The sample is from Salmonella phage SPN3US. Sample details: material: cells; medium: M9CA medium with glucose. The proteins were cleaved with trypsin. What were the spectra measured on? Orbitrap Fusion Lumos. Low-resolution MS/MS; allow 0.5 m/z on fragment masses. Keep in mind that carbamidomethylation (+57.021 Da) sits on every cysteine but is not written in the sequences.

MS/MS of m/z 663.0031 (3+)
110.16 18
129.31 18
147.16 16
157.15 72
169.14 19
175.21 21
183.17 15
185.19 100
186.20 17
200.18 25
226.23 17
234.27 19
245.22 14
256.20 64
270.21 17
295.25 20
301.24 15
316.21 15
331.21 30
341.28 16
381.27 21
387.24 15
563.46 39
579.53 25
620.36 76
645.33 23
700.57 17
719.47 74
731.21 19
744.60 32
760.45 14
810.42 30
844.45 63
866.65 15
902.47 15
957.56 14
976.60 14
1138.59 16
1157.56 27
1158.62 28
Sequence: LAALMAQMPYHHEIFSK - 0.99
Precursor error: +1.0 ppm
Bond coverage: 8 of 16
Neutral mass: 1985.987 Da
Residues the ladder does not order: L1-A2, L4-M5, A6-M8, P9-H11, H12-I14
Annotated peaks: b2 at 185.19, a2 at 157.15, b3 at 256.20, y12^2+ at 744.60, y9 at 1157.56, y9^2+ at 579.53, y3 at 381.27, y2 at 234.27, immonium H at 110.16, y1 at 147.16, a4 at 341.28, y14^2+ at 866.65, y6 at 760.45